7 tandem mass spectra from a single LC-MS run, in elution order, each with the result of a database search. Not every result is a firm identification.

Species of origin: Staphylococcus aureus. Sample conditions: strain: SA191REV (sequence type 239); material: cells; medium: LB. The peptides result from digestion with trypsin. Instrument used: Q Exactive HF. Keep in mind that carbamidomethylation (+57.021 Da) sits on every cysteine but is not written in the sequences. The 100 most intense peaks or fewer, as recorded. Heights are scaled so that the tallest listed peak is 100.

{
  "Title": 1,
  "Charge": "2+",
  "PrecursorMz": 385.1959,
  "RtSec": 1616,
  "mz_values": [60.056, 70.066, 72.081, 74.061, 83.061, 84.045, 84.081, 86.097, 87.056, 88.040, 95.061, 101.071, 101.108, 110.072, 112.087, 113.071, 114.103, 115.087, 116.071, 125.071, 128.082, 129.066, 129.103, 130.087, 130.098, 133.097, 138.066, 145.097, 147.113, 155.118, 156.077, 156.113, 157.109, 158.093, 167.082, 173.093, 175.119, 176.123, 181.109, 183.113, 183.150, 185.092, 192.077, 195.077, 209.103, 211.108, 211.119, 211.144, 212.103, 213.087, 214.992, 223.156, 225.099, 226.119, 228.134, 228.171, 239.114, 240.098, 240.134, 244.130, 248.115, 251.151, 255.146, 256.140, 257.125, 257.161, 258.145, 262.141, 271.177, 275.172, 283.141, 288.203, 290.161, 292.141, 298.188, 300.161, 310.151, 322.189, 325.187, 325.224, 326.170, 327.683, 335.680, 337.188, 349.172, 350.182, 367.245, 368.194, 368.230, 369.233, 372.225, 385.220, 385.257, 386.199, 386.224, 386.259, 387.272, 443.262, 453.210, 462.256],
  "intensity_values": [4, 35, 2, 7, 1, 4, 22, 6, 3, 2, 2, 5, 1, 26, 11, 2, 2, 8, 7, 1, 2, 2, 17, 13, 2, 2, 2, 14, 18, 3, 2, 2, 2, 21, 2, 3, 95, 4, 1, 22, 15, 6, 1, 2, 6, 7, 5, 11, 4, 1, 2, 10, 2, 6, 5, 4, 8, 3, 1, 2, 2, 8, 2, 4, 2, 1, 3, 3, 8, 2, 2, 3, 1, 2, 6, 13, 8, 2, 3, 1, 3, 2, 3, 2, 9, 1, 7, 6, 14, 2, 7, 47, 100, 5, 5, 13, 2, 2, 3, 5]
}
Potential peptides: {"DPNAPQK": "99%"}
Fragment annotation: 70.066 (immonium P); 84.045 (immonium Q-17); 84.081 (immonium K-17); 87.056 (immonium N); 88.040 (a1); 101.071 (immonium Q); 101.108 (immonium K); 129.103 (y1-18); 130.087 (y1-17); 147.113 (y1); 185.092 (a2); 195.077 (b2-18); 213.087 (b2); 257.161 (y2-18); 258.145 (y2-17); 275.172 (y2); 327.683 (y6^2+); 372.225 (y3); 443.262 (y4)

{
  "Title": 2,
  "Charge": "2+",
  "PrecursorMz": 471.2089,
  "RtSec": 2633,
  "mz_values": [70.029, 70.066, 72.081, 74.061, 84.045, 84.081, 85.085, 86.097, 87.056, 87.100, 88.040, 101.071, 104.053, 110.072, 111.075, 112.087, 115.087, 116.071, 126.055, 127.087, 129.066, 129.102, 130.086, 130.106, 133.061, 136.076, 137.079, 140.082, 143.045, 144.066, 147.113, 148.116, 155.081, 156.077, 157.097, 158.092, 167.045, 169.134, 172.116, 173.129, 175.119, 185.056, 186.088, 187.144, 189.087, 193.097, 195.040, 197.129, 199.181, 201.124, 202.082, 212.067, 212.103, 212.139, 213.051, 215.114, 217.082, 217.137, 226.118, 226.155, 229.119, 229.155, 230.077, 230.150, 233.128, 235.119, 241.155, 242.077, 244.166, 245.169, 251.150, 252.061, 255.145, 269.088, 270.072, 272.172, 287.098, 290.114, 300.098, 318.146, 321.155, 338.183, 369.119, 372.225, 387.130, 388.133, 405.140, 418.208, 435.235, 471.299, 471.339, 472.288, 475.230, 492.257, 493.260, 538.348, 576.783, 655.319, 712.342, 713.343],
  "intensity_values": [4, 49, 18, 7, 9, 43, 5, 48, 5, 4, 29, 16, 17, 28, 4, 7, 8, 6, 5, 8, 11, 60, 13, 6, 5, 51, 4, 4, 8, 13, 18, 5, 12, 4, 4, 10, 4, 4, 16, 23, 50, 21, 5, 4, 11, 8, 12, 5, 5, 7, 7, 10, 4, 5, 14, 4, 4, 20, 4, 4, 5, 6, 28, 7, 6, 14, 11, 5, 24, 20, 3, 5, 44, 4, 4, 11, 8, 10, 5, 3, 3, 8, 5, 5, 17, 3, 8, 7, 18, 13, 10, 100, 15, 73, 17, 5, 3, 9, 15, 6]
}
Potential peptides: {"DNGYGPYR": "99%"}
Fragment annotation: 70.066 (immonium P); 87.056 (immonium N); 88.040 (a1); 112.087 (immonium R-17); 136.076 (immonium Y); 137.079 (immonium Y 13C); 158.092 (y1-17); 175.119 (y1); 202.082 (a2); 212.067 (b2-18); 213.051 (b2-17); 230.077 (b2); 269.088 (b3-18); 270.072 (b3-17); 287.098 (b3); 318.146 (int YGP); 321.155 (y2-17); 338.183 (y2); 418.208 (y3-17); 435.235 (y3); 475.230 (y4-17); 492.257 (y4); 493.260 (y4 13C); 655.319 (y5); 712.342 (y6); 713.343 (y6 13C)

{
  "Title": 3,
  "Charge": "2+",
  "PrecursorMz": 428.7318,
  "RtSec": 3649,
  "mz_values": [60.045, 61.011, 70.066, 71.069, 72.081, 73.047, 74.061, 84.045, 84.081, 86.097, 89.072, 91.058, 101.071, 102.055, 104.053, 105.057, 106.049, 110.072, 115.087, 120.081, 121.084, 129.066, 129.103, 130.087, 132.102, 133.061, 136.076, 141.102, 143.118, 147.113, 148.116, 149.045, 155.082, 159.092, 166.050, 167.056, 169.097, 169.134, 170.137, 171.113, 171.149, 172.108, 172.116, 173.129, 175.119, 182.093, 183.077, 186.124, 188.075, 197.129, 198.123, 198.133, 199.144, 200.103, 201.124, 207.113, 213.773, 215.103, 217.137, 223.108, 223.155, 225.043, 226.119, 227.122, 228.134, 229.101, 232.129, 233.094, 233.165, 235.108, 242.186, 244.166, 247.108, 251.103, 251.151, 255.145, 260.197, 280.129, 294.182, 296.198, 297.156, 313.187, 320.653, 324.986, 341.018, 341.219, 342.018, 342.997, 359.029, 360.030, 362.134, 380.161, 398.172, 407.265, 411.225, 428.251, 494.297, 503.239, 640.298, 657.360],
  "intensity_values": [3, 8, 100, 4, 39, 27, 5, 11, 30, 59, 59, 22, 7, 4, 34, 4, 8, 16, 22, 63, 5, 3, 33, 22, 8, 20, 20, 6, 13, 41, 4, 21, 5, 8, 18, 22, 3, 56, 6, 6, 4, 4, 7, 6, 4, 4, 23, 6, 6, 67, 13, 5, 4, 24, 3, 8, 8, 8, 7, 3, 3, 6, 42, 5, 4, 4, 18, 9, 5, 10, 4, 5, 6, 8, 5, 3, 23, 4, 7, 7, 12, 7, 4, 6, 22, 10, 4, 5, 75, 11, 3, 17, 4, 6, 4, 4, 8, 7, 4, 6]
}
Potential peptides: {"AQYSFLK": "95%"}
Fragment annotation: 60.045 (immonium S); 84.045 (immonium Q-17); 84.081 (immonium K-17); 86.097 (immonium L/I); 101.071 (immonium Q); 120.081 (immonium F); 121.084 (immonium F 13C); 129.103 (y1-18); 130.087 (y1-17); 136.076 (immonium Y); 147.113 (y1); 148.116 (y1 13C); 172.108 (a2); 182.093 (b2-18); 183.077 (b2-17); 200.103 (b2); 242.186 (y2-18); 260.197 (y2); 380.161 (int YSF-18); 398.172 (int YSF); 407.265 (y3); 494.297 (y4); 657.360 (y5)

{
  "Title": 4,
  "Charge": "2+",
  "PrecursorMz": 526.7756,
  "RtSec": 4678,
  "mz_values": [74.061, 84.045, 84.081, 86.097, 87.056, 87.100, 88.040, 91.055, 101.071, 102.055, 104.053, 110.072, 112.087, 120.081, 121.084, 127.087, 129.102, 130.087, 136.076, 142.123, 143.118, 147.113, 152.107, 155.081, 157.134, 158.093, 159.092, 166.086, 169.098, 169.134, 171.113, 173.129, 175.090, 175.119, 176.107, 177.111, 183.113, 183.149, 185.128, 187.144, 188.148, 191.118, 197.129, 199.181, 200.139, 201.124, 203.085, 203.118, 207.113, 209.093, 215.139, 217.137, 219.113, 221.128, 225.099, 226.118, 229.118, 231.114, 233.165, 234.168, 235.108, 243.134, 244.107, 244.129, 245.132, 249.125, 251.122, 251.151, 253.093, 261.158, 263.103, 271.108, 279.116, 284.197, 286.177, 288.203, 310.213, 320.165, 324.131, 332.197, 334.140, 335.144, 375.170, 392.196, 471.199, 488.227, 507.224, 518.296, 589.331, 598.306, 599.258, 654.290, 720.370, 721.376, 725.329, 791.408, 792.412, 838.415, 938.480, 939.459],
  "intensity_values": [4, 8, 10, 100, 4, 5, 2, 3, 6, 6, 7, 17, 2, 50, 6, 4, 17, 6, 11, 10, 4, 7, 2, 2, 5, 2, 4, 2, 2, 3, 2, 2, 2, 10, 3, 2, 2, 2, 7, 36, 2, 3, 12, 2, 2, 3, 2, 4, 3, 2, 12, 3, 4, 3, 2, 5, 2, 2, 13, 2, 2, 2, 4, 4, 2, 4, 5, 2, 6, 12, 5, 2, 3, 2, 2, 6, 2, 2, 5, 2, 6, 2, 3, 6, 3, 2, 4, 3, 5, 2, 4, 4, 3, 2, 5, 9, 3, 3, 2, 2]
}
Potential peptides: {"ITLAFDMNK": "99%"}
Fragment annotation: 74.061 (immonium T); 84.081 (immonium K-17); 86.097 (immonium L/I); 87.056 (immonium N); 87.100 (immonium L/I 13C); 88.040 (immonium D); 104.053 (immonium M); 120.081 (immonium F); 121.084 (immonium F 13C); 129.102 (y1-18); 130.087 (y1-17); 147.113 (y1); 157.134 (int LA-28); 185.128 (int LA); 187.144 (a2); 188.148 (a2 13C); 191.118 (int AF-28); 197.129 (b2-18); 215.139 (b2); 219.113 (int AF); 235.108 (int FD-28); 244.129 (y2-17); 261.158 (y2); 263.103 (int FD); 286.177 (int TLA); 310.213 (b3-18); 332.197 (int LAF); 334.140 (int AFD); 335.144 (int AFD 13C); 375.170 (y3-17); 392.196 (y3); 507.224 (y4); 654.290 (y5); 725.329 (y6); 838.415 (y7); 939.459 (y8)

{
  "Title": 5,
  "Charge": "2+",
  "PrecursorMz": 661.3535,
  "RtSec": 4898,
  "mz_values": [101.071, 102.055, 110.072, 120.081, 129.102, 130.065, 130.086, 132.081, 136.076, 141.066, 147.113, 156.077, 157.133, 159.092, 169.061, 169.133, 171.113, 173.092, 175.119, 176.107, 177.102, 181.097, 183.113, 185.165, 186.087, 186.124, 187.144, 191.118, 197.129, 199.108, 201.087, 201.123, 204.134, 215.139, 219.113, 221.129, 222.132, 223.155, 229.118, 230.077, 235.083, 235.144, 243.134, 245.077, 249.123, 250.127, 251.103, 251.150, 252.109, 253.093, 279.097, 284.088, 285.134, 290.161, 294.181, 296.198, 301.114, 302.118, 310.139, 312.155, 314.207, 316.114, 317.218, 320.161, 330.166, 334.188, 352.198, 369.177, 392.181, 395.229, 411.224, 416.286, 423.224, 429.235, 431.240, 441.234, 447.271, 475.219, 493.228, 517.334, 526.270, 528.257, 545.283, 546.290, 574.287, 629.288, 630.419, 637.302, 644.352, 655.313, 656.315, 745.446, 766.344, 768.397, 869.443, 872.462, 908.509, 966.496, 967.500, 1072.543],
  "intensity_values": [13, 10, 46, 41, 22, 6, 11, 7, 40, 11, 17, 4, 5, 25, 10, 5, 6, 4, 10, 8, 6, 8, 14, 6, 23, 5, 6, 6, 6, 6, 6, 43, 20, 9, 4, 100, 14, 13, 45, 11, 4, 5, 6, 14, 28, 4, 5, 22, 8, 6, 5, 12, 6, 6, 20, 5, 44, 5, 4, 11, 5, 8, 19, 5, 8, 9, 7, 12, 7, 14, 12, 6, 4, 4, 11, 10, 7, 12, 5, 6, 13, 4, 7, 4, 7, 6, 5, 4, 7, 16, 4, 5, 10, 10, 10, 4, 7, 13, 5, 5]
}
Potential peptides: {"ANDLYDITVIGK": "99%"}
Fragment annotation: 129.102 (y1-18); 130.086 (y1-17); 136.076 (immonium Y); 147.113 (y1); 169.061 (b2-17); 186.087 (b2); 186.124 (y2-18); 204.134 (y2); 284.088 (b3-17); 301.114 (b3); 302.118 (b3 13C); 317.218 (y3); 416.286 (y4); 517.334 (y5); 630.419 (y6); 745.446 (y7); 908.509 (y8)
Probably co-isolated: IDEPTLEMTFK, charge 2, m/z 662.33; its peaks: 229.118 (b2); 294.181 (y2); 395.229 (y3); 526.270 (y4); 655.313 (y5); 768.397 (y6); 869.443 (y7); 966.496 (y8)

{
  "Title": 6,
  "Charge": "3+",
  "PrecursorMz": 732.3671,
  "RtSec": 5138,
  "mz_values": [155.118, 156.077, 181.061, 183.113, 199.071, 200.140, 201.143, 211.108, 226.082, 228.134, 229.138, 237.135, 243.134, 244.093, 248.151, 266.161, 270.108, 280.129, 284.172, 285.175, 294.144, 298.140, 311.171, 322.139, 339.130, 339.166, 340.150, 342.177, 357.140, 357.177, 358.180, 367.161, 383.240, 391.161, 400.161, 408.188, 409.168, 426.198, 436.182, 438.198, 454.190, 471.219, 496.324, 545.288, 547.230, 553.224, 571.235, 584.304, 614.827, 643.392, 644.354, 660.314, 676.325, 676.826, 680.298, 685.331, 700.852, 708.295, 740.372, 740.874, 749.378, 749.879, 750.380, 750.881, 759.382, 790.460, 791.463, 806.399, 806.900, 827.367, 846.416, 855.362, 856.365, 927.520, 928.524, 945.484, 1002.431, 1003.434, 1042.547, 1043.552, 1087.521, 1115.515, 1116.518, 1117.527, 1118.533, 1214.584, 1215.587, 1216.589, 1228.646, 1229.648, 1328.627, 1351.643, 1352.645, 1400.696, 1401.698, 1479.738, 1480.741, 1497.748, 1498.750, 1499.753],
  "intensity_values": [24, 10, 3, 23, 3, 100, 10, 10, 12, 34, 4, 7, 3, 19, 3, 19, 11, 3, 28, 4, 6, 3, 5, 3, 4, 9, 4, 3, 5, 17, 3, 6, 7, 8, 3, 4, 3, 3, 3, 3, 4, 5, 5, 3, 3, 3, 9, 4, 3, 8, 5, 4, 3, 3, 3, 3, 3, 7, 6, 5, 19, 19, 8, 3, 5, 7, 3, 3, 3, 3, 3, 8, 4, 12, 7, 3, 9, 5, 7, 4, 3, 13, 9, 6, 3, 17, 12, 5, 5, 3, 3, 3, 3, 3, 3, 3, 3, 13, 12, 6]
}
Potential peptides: {"NIENLNPGDSVDHFFLVHK": "99%"}
Fragment annotation: 200.140 (a2); 201.143 (a2 13C); 211.108 (b2-17); 226.082 (int EN-18); 228.134 (b2); 229.138 (b2 13C); 237.135 (int VH); 243.134 (int IE); 244.093 (int EN); 266.161 (y2-18); 270.108 (int PGD); 284.172 (y2); 285.175 (y2 13C); 339.166 (b3-18); 340.150 (b3-17); 342.177 (int NLN); 357.140 (int PGDS); 357.177 (b3); 358.180 (b3 13C); 383.240 (y3); 400.161 (int DHF); 454.190 (b4-17); 471.219 (b4); 496.324 (y4); 545.288 (int HFFL); 547.230 (int DHFF); 571.235 (int PGDSVD); 584.304 (b5); 614.827 (y10^2+); 643.392 (y5); 700.852 (y12^2+); 740.372 (y13-18^2+); 740.874 (y13-18^2+ 13C); 749.378 (y13^2+); 749.879 (y13^2+ 13C); 750.380 (y13^2+ 13C2); 750.881 (y13^2+ 13C3); 790.460 (y6); 791.463 (y6 13C); 806.399 (y14^2+); 806.900 (y14^2+ 13C); 927.520 (y7); 928.524 (y7 13C); 1042.547 (y8); 1043.552 (y8 13C); 1228.646 (y10); 1229.648 (y10 13C); 1400.696 (y12); 1401.698 (y12 13C); 1479.738 (y13-18); 1480.741 (y13-18 13C); 1497.748 (y13); 1498.750 (y13 13C); 1499.753 (y13 13C2)

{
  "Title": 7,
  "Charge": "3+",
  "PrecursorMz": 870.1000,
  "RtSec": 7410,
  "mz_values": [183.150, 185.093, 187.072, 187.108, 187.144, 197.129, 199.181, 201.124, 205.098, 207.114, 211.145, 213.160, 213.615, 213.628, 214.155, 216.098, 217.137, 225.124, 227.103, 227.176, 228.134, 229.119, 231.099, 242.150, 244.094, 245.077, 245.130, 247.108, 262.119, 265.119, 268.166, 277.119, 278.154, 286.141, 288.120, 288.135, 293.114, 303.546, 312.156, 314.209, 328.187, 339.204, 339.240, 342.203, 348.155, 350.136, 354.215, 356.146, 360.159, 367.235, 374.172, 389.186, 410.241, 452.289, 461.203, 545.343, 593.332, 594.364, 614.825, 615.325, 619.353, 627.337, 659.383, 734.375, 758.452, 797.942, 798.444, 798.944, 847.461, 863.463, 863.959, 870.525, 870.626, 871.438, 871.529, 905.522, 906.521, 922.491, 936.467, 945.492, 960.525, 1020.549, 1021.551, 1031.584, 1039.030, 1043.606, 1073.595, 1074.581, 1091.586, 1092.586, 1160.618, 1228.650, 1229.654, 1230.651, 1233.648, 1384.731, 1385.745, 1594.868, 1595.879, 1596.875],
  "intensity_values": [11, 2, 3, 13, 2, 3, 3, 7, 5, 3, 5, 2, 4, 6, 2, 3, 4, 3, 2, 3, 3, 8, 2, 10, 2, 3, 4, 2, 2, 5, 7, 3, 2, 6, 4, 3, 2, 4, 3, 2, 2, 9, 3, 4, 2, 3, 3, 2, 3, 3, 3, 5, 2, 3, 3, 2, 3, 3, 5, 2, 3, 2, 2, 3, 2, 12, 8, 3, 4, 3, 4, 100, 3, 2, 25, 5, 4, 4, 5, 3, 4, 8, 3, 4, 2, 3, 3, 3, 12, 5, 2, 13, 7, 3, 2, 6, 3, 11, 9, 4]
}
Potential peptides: {"LQISPEETEEMANTLESILDFAK": "60%", "other": "40%"}
Fragment annotation: 201.124 (y2-17); 214.155 (a2); 225.124 (b2-17); 242.150 (b2); 593.332 (y5); 922.491 (y8); 1233.648 (y11-17)